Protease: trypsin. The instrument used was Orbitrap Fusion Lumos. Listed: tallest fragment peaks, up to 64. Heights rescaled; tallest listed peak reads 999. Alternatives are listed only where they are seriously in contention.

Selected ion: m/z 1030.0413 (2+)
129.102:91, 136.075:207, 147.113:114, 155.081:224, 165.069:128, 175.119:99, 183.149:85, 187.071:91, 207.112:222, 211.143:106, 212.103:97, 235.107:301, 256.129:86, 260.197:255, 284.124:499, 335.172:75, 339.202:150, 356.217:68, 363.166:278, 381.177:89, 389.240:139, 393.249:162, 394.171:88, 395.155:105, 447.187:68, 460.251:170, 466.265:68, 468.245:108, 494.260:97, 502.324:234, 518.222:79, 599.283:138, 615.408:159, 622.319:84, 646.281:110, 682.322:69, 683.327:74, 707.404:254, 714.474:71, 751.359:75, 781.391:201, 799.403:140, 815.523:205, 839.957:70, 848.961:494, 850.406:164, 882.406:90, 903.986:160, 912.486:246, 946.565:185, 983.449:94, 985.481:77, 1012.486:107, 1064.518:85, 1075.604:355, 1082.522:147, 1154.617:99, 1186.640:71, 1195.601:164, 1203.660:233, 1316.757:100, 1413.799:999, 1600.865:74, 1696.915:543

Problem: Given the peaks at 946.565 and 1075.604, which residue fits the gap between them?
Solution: The match is glutamate (E): gap 129.039, residue mass 129.043.

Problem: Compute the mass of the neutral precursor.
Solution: A neutral mass of 2058.068 Da follows from (m/z − 1.00728) × 2.

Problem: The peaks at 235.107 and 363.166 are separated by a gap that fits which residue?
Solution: The match is glutamine (Q): gap 128.059, residue mass 128.059.

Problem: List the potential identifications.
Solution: YAQPGEPLQEMTVILELK (high)

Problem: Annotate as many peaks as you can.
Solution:
  1413.80 y(12)
  1696.92 y(15)
  284.12 int(PGE)
  848.96 y(15)²⁺
  1075.60 y(9)
  235.11 b(2)
  363.17 b(3)
  260.20 y(2)
  707.40 y(12)²⁺
  502.32 y(4)
  1203.66 y(10)
  155.08 int(PG)
  207.11 a(2)
  136.08 imm Y
  815.52 y(7)
  946.57 y(8)
  903.99 y(16)-H2O²⁺
  615.41 y(5)
  339.20 int(PLQ)
  389.24 y(3)
  599.28 int(PLQEM)
  147.11 y(1)
  646.28 b(6)
  468.25 int(EPLQ)
  211.14 int(PL)
  1316.76 y(11)
  494.26 int(PGEPL)
  187.07 int(GE)
  129.10 y(1)-H2O
  381.18 int(PGEP)
  183.15 int(PL-CO)
  622.32 int(PGEPLQ)
  335.17 a(3)
  1186.64 y(10)-NH3
  714.47 y(6)
  839.96 y(15)-H2O²⁺
  356.22 int(ILE)

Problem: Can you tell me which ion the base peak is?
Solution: m/z 1413.799 is identified as y(12), representing the last 12 residues (PLQEMTVILELK), charge 1+.